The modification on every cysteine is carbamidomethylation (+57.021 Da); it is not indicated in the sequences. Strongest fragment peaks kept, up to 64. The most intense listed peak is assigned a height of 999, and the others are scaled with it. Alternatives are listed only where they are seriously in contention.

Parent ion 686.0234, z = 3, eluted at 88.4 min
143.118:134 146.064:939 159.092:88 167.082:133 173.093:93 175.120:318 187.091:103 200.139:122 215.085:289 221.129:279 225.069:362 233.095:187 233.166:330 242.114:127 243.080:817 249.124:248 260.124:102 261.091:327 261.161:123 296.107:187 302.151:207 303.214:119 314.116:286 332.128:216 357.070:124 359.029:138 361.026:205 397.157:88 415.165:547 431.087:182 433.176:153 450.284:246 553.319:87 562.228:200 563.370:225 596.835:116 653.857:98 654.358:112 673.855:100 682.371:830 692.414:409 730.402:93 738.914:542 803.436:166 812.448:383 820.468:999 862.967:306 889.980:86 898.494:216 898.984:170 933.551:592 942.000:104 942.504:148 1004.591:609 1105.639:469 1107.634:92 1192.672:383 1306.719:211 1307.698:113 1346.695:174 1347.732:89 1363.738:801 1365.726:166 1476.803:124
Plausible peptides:
#1 (+26)-M(ox)SATFIGNSTAIQELFKR: 0.90
Mods: an acetaldehyde adduct on the N-terminus and oxidation on M1
Monoisotopic mass: 2055.0459 Da
Cleavages seen: 17 of 17
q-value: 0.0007
Observed mass: 2055.048 Da
Marked peaks: 146.064 = a1 | 173.093 = int AT | 175.120 = y1 | 221.129 = int TF-CO | 233.095 = a2 | 233.166 = int FI-CO | 242.114 = int SAT-H2O | 243.080 = b2-H2O | 249.124 = int TF | 260.124 = int SAT | 261.091 = b2 | 261.161 = int FI | 303.214 = y2 | 314.116 = b3-H2O | 332.128 = b3 | 415.165 = b4-H2O | 433.176 = b4 | 450.284 = y3 | 553.319 = y9 2+ | 562.228 = b5-H2O | 563.370 = y4 | 596.835 = y10 2+ | 653.857 = y11 2+ | 654.358 = y11 2+ iso1 | 673.855 = y12-NH3 2+ | 682.371 = y12 2+ | 692.414 = y5 | 730.402 = y13-NH3 2+ | 738.914 = y13 2+ | 803.436 = y6-NH3 | 812.448 = y14 2+ | 820.468 = y6 | 862.967 = y15 2+ | 889.980 = y16-NH3 2+ | 898.494 = y16 2+ | 933.551 = y7 | 942.000 = y17 2+ | 942.504 = y17 2+ iso1 | 1004.591 = y8 | 1105.639 = y9 | 1192.672 = y10 | 1306.719 = y11 | 1346.695 = y12-NH3 | 1363.738 = y12 | 1476.803 = y13

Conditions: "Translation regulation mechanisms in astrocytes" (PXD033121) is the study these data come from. Source organism: Mus musculus. Protease for the digest: trypsin. How were the spectra acquired? On Q Exactive HF, using HCD.